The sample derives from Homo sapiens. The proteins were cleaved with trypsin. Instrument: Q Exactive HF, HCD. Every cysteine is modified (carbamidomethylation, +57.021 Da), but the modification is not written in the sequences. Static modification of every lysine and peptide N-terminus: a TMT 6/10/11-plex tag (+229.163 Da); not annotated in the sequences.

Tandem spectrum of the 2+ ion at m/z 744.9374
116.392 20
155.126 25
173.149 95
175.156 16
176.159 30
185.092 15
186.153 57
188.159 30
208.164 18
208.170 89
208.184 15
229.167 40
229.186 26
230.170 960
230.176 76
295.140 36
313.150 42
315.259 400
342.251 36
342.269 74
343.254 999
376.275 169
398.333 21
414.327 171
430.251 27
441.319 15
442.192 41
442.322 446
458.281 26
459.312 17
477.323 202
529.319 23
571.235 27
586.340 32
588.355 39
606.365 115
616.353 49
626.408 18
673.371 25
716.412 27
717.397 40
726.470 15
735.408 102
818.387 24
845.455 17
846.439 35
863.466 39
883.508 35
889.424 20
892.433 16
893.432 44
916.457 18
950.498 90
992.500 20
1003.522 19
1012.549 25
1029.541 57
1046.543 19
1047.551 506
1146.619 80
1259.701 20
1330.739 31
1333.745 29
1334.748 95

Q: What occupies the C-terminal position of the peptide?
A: The residue is lysine (K).

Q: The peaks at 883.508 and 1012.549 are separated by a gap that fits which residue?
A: A gap of 129.041 fits glutamate (E), residue mass 129.043.

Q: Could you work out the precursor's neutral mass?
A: 1487.860 Da [(m/z − 1.00728) × 2].

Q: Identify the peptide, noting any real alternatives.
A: LVPSQEETK (prob. 99%)

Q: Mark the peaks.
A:
376.275 y1
477.323 y2
606.365 y3
735.408 y4
863.466 y5
950.498 y6
1047.551 y7
1146.619 y8
343.254 b1
442.322 b2
626.408 b4
883.508 b6
1012.549 b7
459.312 y2-18
588.355 y3-18
717.397 y4-18
845.455 y5-18
846.439 y5-17
1029.541 y7-18
315.259 a1
414.327 a2
185.092 internal PS
295.140 internal PSQ-18
313.150 internal PSQ
442.192 internal PSQE
571.235 internal PSQEE
230.170 whole tag

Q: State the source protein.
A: Nuclear autoantigenic sperm protein (NASP, P49321), residues 418 to 426.

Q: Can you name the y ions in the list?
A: y1, y2, y3, y4, y5, y6, y7 and y8.

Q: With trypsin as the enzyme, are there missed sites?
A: None.